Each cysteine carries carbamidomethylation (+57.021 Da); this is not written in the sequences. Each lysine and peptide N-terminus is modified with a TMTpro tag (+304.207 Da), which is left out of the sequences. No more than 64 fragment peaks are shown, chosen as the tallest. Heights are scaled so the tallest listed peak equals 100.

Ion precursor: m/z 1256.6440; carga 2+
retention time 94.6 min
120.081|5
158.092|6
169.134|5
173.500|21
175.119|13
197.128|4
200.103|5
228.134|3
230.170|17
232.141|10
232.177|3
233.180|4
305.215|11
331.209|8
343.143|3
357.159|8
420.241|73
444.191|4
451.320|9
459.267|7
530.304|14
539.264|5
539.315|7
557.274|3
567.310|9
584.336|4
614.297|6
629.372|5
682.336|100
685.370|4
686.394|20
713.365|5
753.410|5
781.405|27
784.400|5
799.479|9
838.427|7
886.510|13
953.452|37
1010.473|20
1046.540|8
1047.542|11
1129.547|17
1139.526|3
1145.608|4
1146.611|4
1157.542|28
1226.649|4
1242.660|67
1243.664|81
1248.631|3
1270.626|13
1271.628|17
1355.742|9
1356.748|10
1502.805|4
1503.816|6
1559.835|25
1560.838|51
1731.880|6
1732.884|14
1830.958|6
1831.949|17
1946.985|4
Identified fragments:
682.336 b3
1243.664 y12 13C
420.241 b1
1242.660 y12
953.452 b6
1157.542 b8
781.405 b4
1559.835 y15
1010.473 b7
686.394 y7
1271.628 b9 13C
1129.547 a8
530.304 y5
886.510 y9
1270.626 b9
175.119 y1
305.215 tag ion
232.141 y2
1356.748 y13 13C
567.310 b2
1355.742 y13
799.479 y8
331.209 y3
357.159 int(PVC)
1046.540 y10
838.427 b5
539.315 a2
459.267 y4
158.092 y1-NH3
614.297 int(PVCSLG)
1830.958 y18
1731.880 y17
1503.816 y14 13C
169.134 int(PV-CO)
753.410 a4
120.081 imm. F
629.372 y6
200.103 int(AQ)
1502.805 y14
197.128 int(PV)
1146.611 y11 13C
1145.608 y11
444.191 int(PVCS)
557.274 int(PVCSL)
1139.526 b8-H2O
228.134 int(QV)
Peptide: DFDVGDGFIPVCSLGVAQVGR - very strong
Theoretical neutral mass: 2511.2752 Da | Mass error: -0.7 ppm | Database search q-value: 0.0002 | Protein's organism: Rattus norvegicus | Residues whose order the peaks leave open: none

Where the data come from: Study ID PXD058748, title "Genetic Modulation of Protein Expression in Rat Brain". The sample comes from Rattus norvegicus. Experimental condition: material: whole brain. The peptides result from digestion with trypsin. How were the spectra acquired? On Orbitrap Fusion, using HCD.